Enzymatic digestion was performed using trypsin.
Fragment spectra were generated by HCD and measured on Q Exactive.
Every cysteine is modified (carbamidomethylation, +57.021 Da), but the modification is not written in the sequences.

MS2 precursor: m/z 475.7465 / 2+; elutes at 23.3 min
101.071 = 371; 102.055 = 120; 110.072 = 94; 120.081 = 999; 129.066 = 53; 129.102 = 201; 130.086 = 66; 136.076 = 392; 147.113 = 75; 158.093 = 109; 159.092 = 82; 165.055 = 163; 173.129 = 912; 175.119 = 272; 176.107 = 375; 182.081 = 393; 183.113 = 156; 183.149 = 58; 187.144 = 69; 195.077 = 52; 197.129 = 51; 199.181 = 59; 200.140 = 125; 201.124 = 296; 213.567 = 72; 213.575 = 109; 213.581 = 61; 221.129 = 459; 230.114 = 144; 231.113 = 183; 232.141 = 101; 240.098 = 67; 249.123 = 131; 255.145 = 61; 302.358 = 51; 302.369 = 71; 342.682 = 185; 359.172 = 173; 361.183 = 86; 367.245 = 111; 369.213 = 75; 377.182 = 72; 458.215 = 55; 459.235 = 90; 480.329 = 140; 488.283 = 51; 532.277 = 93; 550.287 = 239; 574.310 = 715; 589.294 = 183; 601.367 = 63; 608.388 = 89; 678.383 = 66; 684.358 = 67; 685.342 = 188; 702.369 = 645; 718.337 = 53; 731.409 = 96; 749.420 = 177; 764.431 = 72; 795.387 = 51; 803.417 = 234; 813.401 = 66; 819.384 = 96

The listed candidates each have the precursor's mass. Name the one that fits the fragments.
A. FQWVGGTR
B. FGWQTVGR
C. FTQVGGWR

C fits best.

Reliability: firm, 98%
Assignments:
120.081  imm(F)
574.310  y5
702.369  y6
221.129  a2
101.071  imm(Q)
175.119  y1
803.417  y7
685.342  y6-17
231.113  b2-18
359.172  b3-18
249.123  b2
158.093  y1-17
159.092  imm(W)
377.182  b3
458.215  y4-17